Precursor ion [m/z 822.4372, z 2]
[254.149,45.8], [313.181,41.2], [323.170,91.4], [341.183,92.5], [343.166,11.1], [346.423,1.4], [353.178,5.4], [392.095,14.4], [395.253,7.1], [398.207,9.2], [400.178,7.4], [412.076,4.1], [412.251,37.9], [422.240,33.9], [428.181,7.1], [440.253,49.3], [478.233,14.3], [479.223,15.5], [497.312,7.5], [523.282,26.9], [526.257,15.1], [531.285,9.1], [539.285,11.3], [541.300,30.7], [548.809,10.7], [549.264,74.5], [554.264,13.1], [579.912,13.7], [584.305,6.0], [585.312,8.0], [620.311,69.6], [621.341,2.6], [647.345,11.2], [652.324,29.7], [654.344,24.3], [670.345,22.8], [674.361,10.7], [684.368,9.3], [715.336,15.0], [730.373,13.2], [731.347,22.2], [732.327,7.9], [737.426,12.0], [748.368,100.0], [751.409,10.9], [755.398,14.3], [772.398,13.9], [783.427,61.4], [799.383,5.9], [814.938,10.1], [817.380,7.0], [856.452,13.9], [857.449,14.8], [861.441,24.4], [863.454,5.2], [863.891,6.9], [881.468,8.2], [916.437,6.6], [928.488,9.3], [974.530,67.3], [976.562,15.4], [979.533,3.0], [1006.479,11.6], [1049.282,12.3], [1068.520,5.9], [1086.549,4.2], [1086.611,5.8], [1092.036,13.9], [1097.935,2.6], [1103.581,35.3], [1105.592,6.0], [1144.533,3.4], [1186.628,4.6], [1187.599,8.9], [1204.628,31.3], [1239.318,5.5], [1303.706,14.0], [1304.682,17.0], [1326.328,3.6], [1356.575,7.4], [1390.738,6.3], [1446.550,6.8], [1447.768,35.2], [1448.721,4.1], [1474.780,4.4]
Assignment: [Delta:H(2)C(2)]-VAGSVTELIQAAEAMK
Match confidence: 90%
Modifications: an acetaldehyde adduct on the N-terminus; Calculated monoisotopic mass: 1642.8600 Da; Matched intensity: 62%; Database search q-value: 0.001; Protein: Talin-1 (TLN1, Q9Y490); Organism: Homo sapiens
Matched peaks: b3 (254.149) | b4-18 (323.170) | b4 (341.183) | b5-18 (422.240) | b5 (440.253) | y4 (478.233) | b6-18 (523.282) | b6 (541.300) | y5 (549.264) | y6 (620.311) | b7-18 (652.324) | b7 (670.345) | y7-17 (731.347) | y7 (748.368) | b8 (783.427) | y8 (861.441) | y9 (974.530) | y10-17 (1086.549) | y10 (1103.581) | y11-18 (1186.628) | y11-17 (1187.599) | y11 (1204.628) | y12 (1303.706) | y13 (1390.738) | y14 (1447.768)

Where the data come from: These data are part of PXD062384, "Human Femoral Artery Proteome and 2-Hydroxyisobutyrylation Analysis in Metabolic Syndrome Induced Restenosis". This one is from Homo sapiens. The digest was prepared with trypsin. MS instrument: timsTOF Pro. Note that fragments of known charge are reported as if singly charged.